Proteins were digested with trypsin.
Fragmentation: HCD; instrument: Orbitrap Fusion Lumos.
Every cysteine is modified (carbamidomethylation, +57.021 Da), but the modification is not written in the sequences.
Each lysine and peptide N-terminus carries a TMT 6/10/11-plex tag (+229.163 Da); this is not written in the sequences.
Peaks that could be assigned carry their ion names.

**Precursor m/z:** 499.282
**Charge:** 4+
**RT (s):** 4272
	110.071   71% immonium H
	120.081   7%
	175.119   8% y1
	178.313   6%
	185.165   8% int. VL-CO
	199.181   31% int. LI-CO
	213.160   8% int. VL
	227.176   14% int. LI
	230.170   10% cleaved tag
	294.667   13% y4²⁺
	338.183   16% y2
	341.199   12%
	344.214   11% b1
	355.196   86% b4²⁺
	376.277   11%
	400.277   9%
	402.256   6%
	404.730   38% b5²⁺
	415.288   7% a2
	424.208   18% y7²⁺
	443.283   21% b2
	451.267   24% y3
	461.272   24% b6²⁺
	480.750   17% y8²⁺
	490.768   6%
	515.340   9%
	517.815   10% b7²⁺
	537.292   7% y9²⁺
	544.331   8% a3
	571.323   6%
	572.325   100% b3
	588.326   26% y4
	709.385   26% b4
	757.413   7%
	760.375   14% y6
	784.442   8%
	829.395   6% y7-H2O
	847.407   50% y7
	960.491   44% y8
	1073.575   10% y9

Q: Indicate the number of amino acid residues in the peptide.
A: Residue count: 15.

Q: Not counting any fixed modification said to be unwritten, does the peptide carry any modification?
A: No, none.

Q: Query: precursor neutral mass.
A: Taking the proton mass 1.00728 off the m/z and then multiplying by 4 gives 1993.099 Da.

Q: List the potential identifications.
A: NVEHVLILSGDHLYR
Probability correct: 99%
Not ruled out: none

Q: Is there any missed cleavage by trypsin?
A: There are none.

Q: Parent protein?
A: Glucose-1-phosphate adenylyltransferase large subunit 2, chloroplastic (APL2, P55230), residues 204 to 218; number of other genes with the same peptide: 1.

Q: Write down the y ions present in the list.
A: y1, y2, y3, y4, y6, y7, y8 and y9.

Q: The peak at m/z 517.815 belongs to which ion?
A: The annotation at m/z 517.815 is b7²⁺, which stands for the first 7 residues (NVEHVLI), charge 2+.